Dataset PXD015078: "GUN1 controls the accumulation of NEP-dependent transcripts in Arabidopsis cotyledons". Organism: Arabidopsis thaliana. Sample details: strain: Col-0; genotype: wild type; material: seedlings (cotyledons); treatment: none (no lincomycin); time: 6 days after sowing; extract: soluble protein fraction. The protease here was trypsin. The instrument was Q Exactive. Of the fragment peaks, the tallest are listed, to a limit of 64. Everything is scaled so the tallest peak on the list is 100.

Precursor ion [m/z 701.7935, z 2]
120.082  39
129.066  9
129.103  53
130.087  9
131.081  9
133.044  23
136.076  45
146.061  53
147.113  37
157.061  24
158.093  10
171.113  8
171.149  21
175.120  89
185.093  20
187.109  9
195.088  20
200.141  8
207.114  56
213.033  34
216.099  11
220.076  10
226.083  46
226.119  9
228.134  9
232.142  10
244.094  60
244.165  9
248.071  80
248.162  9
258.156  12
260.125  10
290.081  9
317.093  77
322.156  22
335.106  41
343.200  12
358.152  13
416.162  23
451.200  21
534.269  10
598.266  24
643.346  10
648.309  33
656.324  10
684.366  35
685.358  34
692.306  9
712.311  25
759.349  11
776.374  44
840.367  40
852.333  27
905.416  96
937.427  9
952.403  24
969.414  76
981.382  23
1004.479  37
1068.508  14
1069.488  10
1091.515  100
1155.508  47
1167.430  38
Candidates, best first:
1. SC[Carbamidomethyl]SVEQNFEM[Oxidation]R	0.99
Calculated mass: 1401.5653 Da; Order taken from the database: S1-C2
Fragment annotation: y(1) (175.12), y(2) (322.16), y(3) (451.20), y(4) (598.27), y(5) (712.31), y(6) (840.37), y(7) (969.41), y(9) (1155.51), b(2) (248.07), b(3) (335.11), y(1)-NH3 (158.09), y(2)-CH4SO (258.16), y(4)-CH4SO (534.27), y(5)-CH4SO (648.31), y(6)-CH4SO (776.37), y(7)-CH4SO (905.42), y(8)-CH4SO (1004.48), y(9)-CH4SO (1091.52), b(3)-H2O (317.09), b(4)-H2O (416.16), a(2) (220.08), imm. F (120.08), imm. C(cam) (133.04)